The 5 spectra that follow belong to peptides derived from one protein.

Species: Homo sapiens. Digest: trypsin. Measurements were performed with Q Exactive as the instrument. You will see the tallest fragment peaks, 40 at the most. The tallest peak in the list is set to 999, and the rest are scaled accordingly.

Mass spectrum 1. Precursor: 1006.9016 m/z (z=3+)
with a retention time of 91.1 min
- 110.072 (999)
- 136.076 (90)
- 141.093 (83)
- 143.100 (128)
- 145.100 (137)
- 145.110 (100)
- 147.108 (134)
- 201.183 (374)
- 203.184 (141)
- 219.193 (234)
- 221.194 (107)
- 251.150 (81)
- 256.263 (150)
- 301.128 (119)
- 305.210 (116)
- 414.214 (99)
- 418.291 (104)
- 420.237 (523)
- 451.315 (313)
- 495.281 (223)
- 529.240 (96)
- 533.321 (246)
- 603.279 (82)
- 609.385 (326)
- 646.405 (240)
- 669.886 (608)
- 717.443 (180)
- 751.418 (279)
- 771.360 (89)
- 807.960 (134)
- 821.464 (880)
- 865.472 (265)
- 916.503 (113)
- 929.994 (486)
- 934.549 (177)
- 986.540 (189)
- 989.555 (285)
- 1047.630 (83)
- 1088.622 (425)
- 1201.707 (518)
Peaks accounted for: imm H = 110.072 | imm Y = 136.076 | int(IH) = 251.150 | int(HY) = 301.128 | tag ion = 305.210 | int(IHY) = 414.214 | b1+ = 420.237 | y1+ = 451.315 | int(HYID) = 529.240 | b2+ = 533.321 | y3+ = 609.385 | b3+ = 646.405 | b10++ = 669.886 | b4+ = 717.443 | b11++ = 751.418 | b12++ = 807.960 | y5+ = 821.464 | b13++ = 865.472 | b14++ = 929.994 | y6+ = 934.549 | b15++ = 986.540 | b7+ = 989.555 | y7+ = 1047.630 | b8+ = 1088.622 | b9+ = 1201.707
ID: [+304.2054]-DILATNGVIHYIDELLIPDSAK[+304.2054]
Probability: 0.99

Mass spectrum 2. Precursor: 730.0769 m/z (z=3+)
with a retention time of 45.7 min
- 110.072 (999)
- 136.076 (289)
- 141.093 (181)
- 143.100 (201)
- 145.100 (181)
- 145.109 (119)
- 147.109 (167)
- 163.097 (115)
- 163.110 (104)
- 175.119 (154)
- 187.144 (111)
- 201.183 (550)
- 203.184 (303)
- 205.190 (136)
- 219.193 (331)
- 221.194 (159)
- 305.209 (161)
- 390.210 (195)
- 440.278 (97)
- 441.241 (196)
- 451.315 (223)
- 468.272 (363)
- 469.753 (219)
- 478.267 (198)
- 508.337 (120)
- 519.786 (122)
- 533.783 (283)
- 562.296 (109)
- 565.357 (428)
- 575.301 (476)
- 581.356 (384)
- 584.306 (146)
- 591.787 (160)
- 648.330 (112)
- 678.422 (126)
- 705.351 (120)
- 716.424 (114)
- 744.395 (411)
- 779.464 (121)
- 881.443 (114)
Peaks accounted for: imm H = 110.072 | imm Y = 136.076 | tag ion = 305.209 | a1+ = 440.278 | b4++ = 441.241 | y1+ = 451.315 | b1+ = 468.272 | b5++ = 469.753 | y2+ = 508.337 | b6++ = 533.783 | y3+ = 565.357 | b7-H2O++ = 575.301 | b2+ = 581.356 | b7++ = 584.306 | a3+ = 716.424
ID: [+304.2054]-YLYHGQTLETLGGK[+304.2054]
Probability: 0.99

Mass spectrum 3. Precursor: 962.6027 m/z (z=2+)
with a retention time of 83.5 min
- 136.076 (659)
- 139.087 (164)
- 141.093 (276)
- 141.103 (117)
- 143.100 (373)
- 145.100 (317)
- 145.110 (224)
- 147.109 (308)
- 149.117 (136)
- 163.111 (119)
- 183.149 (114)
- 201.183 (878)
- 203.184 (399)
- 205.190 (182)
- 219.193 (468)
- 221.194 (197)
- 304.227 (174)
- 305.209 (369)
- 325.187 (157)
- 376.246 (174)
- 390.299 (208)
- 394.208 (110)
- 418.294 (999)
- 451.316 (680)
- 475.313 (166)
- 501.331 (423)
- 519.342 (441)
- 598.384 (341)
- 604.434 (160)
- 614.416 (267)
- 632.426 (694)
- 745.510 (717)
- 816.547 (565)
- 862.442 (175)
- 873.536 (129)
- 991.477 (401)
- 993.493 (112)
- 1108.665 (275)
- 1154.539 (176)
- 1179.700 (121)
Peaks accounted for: tag ion = 305.209 | int(PLN) = 325.187 | a1+ = 390.299 | b1+ = 418.294 | y1+ = 451.316 | b2-H2O+ = 501.331 | b2+ = 519.342 | y2+ = 598.384 | a3+ = 604.434 | b3-H2O+ = 614.416 | b3+ = 632.426 | b4+ = 745.510 | b5+ = 816.547 | y7+ = 1108.665 | y8+ = 1179.700
ID: [+304.2054]-LTLLAPLNSVFK[+304.2054]
Probability: 0.99

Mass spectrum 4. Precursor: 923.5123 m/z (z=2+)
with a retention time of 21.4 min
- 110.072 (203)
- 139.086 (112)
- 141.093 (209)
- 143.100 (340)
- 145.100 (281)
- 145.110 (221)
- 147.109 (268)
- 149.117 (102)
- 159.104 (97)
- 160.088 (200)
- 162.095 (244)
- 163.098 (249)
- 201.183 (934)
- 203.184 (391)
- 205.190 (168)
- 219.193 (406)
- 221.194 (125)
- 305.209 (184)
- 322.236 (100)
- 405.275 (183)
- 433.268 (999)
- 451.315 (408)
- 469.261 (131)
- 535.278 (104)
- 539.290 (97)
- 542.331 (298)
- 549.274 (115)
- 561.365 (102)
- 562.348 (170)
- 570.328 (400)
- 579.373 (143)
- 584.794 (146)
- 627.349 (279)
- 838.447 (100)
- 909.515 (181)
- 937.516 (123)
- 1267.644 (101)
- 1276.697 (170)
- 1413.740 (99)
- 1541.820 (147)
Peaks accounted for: imm H = 110.072 | tag ion = 305.209 | a1+ = 405.275 | b1+ = 433.268 | y1+ = 451.315 | b6++ = 469.261 | a2+ = 542.331 | b7++ = 549.274 | y2-H2O+ = 561.365 | y2-NH3+ = 562.348 | b2+ = 570.328 | y2+ = 579.373 | b8++ = 584.794 | b3+ = 627.349 | b5+ = 838.447 | y5+ = 909.515 | b6+ = 937.516 | b9+ = 1267.644 | y9+ = 1276.697 | y10+ = 1413.740
ID: [+304.2054]-QHGPNVC[+57.0215]AVQK[+304.2054]
Probability: 0.99

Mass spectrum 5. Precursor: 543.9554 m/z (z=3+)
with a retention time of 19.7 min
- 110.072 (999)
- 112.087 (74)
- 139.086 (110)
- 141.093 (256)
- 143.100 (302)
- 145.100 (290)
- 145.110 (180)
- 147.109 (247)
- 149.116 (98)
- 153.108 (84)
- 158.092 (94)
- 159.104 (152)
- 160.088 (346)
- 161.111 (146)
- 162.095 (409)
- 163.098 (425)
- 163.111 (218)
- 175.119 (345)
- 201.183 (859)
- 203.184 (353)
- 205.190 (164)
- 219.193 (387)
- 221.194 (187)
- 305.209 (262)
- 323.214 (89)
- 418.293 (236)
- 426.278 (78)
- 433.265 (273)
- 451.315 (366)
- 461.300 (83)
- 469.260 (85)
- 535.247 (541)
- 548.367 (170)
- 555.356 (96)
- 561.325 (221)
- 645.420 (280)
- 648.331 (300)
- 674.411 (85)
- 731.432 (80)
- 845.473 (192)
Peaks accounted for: imm H = 110.072 | imm R-NH3 = 112.087 | y1-NH3+ = 158.092 | y1+ = 175.119 | tag ion = 305.209 | b1+ = 433.265 | y5+ = 535.247 | b3+ = 561.325 | y6+ = 648.331 | b4+ = 674.411 | b5+ = 731.432 | b6+ = 845.473
ID: [+304.2054]-QAGLGNHLSGSER
Probability: 0.99

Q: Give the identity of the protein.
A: Transforming growth factor-beta-induced protein ig-h3 (TGFBI, Q15582).

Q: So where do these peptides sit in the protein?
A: QHGPNVCAVQK (43-53), DILATNGVIHYIDELLIPDSAK (356-377), QAGLGNHLSGSER (397-409), LTLLAPLNSVFK (410-421), YLYHGQTLETLGGK (448-461).

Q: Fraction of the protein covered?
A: Coverage: 72 of 683 residues, 11%.